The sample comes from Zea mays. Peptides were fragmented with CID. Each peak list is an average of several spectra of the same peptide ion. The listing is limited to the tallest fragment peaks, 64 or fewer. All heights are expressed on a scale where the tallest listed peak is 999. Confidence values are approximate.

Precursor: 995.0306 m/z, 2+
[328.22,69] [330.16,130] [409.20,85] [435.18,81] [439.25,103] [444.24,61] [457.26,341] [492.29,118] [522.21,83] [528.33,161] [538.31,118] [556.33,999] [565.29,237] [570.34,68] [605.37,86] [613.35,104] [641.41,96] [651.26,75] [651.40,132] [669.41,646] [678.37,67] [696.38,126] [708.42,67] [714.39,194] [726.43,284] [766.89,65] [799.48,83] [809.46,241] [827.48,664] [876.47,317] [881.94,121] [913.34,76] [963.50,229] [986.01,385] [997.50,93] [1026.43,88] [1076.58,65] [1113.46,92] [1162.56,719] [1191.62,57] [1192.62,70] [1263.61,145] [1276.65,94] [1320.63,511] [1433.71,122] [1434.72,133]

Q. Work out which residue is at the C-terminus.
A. R = arginine.

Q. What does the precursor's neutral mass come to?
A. 1988.047 Da, where the mass equals 2 times (m/z − 1.00728).

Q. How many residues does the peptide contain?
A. Number of residues: 18.

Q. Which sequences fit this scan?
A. LITEVIGTPTDDELGFIR [99%]

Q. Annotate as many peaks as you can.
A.
328.22  b3
330.16  internal-TEV
439.25  b4-H2O
457.26  b4
492.29  y4
528.33  a5
538.31  b5-H2O
556.33  b5
605.37  y5
641.41  a6
651.40  b6-H2O
669.41  b6
708.42  b7-H2O
726.43  b7
766.89  y14++
799.48  a8
809.46  b8-H2O
827.48  b8
881.94  y16++
986.01  parent-H2O++
1162.56  y10
1263.61  y11
1320.63  y12
1433.71  y13
1434.72  y13 M+1

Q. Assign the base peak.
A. The annotation at m/z 556.33 is b5, which stands for the first 5 residues (LITEV), charge 1+.

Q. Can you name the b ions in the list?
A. b3, b4, b5, b6, b7 and b8.

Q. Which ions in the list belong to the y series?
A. y4, y5, y10, y11, y12, y13, y14 and y16.

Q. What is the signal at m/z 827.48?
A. That peak, m/z 827.48, is b8: the first 8 residues (LITEVIGT), charge 1+.